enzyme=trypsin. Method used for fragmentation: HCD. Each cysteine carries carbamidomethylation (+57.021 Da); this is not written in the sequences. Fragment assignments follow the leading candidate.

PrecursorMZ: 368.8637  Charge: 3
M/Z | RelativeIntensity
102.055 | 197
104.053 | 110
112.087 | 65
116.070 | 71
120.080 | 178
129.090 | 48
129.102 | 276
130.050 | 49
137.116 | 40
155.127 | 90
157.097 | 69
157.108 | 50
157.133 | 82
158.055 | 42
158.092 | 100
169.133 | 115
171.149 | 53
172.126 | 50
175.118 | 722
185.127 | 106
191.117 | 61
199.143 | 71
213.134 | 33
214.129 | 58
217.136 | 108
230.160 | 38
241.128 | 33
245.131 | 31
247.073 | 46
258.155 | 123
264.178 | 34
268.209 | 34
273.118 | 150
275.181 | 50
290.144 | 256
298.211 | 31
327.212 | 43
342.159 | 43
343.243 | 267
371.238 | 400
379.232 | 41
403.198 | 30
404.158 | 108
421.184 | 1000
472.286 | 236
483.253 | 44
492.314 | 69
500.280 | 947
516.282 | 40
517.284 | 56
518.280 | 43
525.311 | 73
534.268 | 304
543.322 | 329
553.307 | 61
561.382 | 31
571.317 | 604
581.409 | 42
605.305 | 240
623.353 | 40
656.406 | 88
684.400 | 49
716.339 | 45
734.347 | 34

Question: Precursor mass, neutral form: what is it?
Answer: The value is 1103.569 Da, the product of (m/z − 1.00728) and 3.

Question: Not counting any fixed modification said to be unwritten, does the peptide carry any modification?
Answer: No reportable modification.

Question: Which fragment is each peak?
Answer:
- y1, 175.118
- y2, 290.144
- y3, 421.184
- y4, 534.268
- y5, 605.305
- y6, 734.347
- b2, 258.155
- b3, 371.238
- b4, 500.280
- b5, 571.317
- b6, 684.400
- y1-H2O, 157.108
- y1-NH3, 158.092
- y2-NH3, 273.118
- y3-NH3, 404.158
- y6-H2O, 716.339
- b2-NH3, 241.128
- b4-NH3, 483.253
- b5-H2O, 553.307
- a2, 230.160
- a3, 343.243
- a4, 472.286
- a5, 543.322
- a6, 656.406
- int. AL-CO, 157.133
- int. AL, 185.127
- int. LM-CO, 217.136
- int. LM, 245.131
- int. MD, 247.073
- E immonium, 102.055
- M immonium, 104.053
- R-NH3 immonium, 112.087

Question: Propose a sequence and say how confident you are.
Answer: RTIEALMDR [0.99]